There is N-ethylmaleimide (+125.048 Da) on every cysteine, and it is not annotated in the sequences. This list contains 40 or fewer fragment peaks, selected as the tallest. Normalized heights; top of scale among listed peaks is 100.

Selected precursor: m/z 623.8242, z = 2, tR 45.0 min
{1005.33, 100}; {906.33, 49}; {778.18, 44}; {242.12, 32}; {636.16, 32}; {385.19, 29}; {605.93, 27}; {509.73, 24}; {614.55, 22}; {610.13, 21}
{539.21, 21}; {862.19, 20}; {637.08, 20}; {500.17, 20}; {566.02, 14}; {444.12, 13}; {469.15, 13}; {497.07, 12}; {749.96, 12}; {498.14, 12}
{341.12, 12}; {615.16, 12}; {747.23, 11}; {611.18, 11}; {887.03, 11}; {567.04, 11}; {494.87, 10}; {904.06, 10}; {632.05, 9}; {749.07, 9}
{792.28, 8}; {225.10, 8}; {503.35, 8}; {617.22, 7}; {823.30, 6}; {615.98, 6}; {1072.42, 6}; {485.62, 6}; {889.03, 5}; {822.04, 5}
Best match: LQVQYDDPIR [confident]
Mods: none | Mass error: -1.2 ppm | Intensity explained: 53% | Bonds covered: 6 of 9 | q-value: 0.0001 | Precursor neutral mass: 1245.634 Da | Residues whose order the peaks leave open: L1-Q2, Y5-D6, P8-I9
Peak identities:
y_8 1005.33
y_7 906.33
y_6 778.18
b_2 242.12
y_3 385.19
parent-H2O 2+ 614.55
b_7 862.19
y_4 500.17
b_4 469.15
b_3 341.12
b_6 747.23
b_2-NH3 225.10
y_8 2+ 503.35
b_9 1072.42

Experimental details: Digestion of the proteins employed trypsin. Mass spectrometer Orbitrap Fusion Lumos, fragmentation CID. Expect fragment mass errors of up to 0.5 m/z.